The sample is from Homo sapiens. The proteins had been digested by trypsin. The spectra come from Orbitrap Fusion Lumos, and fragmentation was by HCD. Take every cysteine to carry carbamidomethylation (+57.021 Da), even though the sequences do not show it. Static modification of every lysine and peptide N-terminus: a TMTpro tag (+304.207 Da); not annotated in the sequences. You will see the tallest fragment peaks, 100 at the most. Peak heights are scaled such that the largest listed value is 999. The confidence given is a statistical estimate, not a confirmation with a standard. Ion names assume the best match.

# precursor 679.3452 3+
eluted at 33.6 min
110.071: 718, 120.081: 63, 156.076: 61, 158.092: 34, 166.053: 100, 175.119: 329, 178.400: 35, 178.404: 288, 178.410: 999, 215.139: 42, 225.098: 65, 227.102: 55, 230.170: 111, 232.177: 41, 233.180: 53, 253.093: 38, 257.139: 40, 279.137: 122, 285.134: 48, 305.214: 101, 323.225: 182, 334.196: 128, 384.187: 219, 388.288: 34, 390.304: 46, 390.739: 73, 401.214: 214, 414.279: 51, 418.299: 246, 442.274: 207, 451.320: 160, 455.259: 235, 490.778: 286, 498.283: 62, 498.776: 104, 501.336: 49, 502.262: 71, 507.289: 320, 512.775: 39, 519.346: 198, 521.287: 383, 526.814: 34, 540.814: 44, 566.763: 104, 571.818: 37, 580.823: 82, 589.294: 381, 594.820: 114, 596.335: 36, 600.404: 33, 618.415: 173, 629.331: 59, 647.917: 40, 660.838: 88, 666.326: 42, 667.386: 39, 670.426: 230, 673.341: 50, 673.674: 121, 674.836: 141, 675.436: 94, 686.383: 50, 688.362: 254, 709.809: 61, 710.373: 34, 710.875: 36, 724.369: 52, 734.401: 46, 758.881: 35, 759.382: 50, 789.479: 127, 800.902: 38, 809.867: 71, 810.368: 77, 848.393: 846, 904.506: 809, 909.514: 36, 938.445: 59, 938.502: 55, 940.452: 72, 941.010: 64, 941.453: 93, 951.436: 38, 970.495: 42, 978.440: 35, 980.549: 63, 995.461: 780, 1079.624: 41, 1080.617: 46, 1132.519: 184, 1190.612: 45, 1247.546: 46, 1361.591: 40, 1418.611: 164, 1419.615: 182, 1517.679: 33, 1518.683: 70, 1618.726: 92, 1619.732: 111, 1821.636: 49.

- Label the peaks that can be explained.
  848.393 y7 | 904.506 b6 | 995.461 y8 | 110.071 imm H | 521.287 b7(2+) | 589.294 y5 | 175.119 y1 | 688.362 y6 | 418.299 b1 | 384.187 y3-NH3 | 401.214 y3 | 519.346 b2 | 1132.519 y9 | 1419.615 y12 iso1 | 618.415 b3 | 1418.611 y12 | 674.836 b9(2+) | 789.479 b5 | 673.674 p-NH3(3+) | 594.820 b8(2+) | 1619.732 y14 iso1 | 566.763 y9(2+) | 305.214 whole tag | 675.436 b4 | 1618.726 y14 | 810.368 y14(2+) iso1 | 809.867 y14(2+) | 502.262 y4 | 225.098 internal DH-CO | 120.081 imm F | 709.809 y12(2+) | 227.102 internal PE | 724.369 b10(2+) | 673.341 p-H2O(3+) | 759.382 b11-H2O(2+) iso1 | 501.336 b2-H2O | 285.134 internal HF | 390.304 a1 | 1247.546 y10 | 666.326 b9-NH3(2+) | 1361.591 y11 | 257.139 internal HF-CO | 512.775 b7-NH3(2+) | 253.093 internal DH | 758.881 b11-H2O(2+) | 978.440 y8-NH3 | 158.092 y1-NH3 | 600.404 b3-H2O | 1517.679 y13

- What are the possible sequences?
  ITVGNDHFCVSTPER (confident, 99%)

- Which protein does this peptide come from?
  Zinc finger protein 318 (ZNF318, Q5VUA4), residues 150 to 164.